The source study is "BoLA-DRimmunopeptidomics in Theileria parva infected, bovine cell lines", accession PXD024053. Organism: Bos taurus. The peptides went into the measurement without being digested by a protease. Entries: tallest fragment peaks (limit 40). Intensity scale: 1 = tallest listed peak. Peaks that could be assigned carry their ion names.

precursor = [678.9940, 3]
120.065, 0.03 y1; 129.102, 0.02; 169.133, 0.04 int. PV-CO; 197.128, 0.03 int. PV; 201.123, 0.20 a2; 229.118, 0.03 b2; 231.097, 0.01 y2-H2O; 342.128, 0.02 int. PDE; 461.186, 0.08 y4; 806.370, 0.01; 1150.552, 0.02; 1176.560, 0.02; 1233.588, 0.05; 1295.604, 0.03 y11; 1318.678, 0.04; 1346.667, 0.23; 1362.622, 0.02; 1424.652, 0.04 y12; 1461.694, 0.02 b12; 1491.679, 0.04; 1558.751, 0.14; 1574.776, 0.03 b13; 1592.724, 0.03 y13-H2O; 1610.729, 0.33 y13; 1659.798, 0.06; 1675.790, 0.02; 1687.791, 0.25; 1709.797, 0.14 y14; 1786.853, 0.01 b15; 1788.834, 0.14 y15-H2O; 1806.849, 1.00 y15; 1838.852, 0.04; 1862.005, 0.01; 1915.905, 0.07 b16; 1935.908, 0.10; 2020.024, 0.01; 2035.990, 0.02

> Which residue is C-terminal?
Threonine [T].

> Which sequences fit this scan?
DLPVWEYAHRHGIPDET
Certainty: near certain, 99%

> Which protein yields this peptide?
Cathepsin Z (CTSZ, P05689), residues 138 to 154.